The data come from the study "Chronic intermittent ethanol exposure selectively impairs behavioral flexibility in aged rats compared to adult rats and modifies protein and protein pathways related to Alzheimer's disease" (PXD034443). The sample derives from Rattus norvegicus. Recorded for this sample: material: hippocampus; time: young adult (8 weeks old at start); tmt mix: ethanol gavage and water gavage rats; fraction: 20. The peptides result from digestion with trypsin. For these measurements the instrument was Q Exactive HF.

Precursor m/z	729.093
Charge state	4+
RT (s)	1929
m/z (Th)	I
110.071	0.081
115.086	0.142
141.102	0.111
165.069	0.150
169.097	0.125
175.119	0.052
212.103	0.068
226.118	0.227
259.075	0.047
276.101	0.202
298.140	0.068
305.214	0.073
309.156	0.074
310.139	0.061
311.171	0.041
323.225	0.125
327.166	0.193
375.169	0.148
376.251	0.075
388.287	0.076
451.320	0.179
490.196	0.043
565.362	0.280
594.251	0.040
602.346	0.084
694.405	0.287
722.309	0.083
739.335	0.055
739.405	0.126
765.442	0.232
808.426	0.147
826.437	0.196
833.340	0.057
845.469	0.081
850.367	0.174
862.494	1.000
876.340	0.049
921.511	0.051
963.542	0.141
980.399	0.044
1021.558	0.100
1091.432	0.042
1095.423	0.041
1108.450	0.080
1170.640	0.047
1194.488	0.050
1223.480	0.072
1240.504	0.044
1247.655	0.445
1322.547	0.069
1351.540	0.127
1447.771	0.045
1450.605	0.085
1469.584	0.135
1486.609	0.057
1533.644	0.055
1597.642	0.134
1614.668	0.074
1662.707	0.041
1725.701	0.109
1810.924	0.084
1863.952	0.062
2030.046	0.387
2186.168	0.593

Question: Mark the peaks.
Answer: 110.071 H immonium | 212.103 b2-CH4SO | 259.075 b2-NH3 | 276.101 b2 | 298.140 int(PAE) | 305.214 intact tag | 309.156 int(PQT-H2O) | 311.171 b3-CH4SO | 327.166 int(PQT) | 375.169 b3 | 451.320 y1 | 490.196 b4 | 565.362 y2 | 594.251 int(PHTEE) | 694.405 y3 | 722.309 int(PHTEEQ) | 765.442 y4 | 845.469 y5-NH3 | 862.494 y5 | 876.340 b7 | 963.542 y6 | 1170.640 y8-H2O | 1469.584 b12 | 1533.644 b13-CH4SO | 1597.642 b13 | 1725.701 b14

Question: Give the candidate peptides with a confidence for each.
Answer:
1) M[+15.9949]QVDQEEPHTEEQQPQTPAENK[+304.2071] (secure, 99%)

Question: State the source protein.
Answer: Heat shock 70 kDa protein 4 (Hspa4, O88600), residues 522 to 543.